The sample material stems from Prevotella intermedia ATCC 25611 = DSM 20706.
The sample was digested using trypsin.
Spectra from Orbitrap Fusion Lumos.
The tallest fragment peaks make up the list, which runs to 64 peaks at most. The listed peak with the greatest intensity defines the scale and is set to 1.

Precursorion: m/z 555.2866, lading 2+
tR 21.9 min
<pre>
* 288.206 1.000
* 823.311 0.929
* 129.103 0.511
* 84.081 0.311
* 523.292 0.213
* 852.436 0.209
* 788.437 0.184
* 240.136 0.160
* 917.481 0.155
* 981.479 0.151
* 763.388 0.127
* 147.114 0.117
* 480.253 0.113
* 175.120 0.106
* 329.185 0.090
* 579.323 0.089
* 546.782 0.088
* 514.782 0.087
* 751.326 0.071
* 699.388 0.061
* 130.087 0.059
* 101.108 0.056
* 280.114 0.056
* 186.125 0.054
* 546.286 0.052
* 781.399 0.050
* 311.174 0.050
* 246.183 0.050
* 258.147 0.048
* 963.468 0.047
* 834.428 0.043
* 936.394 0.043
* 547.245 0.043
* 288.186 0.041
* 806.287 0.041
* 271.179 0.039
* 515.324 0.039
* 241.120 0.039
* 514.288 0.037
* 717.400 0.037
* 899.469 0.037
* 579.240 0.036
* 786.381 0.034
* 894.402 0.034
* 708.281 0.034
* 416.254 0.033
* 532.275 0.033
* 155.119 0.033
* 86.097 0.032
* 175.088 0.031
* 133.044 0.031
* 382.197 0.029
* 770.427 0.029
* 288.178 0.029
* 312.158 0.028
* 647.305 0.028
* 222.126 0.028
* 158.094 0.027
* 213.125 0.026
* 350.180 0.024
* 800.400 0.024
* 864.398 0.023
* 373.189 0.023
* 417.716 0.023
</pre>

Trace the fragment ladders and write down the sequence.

For the precursor at m/z 555.2866 in charge state 2+, the neutral mass is 1108.559 Da.

y series, reading in from the C-terminus, initial value water plus a proton (19.018):
y1 147.114: +128.096 = K
y2 246.183: +99.069 = V
y4 480.253: +234.070 = a gap, perhaps M(+15.99) + S
y5 579.323: +99.070 = V
y? 781.399: +202.076 = a gap, perhaps A + M, or D + S, or T + T
y? 852.436: +71.037 = A
y? 981.479: +129.043 = E
Remaining mass between the last y ion and MH+: 128.09 = K

The b series is read from the N-terminus and starts from a proton (1.007):
b2 258.147: +257.140 = a gap, perhaps E + K, or R + T
b3 329.185: +71.038 = A
b? 864.398: +535.213 = unidentified residues
b? 963.468: +99.070 = V
From the last b ion to the whole peptide (MH+, less water): 128.09 = K

Combined: KEA<202.076>V<234.070>VK. These steps give only the mass of each gap.

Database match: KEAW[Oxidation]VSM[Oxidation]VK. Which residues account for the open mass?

W[Oxidation] accounts for the 202.076 gap (calc. 202.074).
SM[Oxidation] accounts for the 234.070 gap (calc. 234.067).
Calculated mass 1108.559 Da; observed 1108.559 Da.

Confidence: 90%
Marked peaks: 147.114 = y1, 246.183 = y2, 480.253 = y4, 579.323 = y5, 781.399 = y6, 852.436 = y7, 981.479 = y8, 258.147 = b2, 329.185 = b3, 864.398 = b7, 963.468 = b8, 129.103 = y1-H2O, 130.087 = y1-NH3, 416.254 = y4-CH4SO, 515.324 = y5-CH4SO, 717.400 = y6-CH4SO, 763.388 = y6-H2O, 382.197 = y6-H2O++, 788.437 = y7-CH4SO, 834.428 = y7-H2O, 417.716 = y7-H2O++, 917.481 = y8-CH4SO, 240.136 = b2-H2O, 241.120 = b2-NH3, 311.174 = b3-H2O, 312.158 = b3-NH3, 350.180 = b6-H2O++, 800.400 = b7-CH4SO, 899.469 = b8-CH4SO, 101.108 = a1, 523.292 = precursor-CH4SO++, 546.286 = precursor-H2O++, 546.782 = precursor-NH3++, 373.189 = internal AW[Oxidation]V, 84.081 = imm K-NH3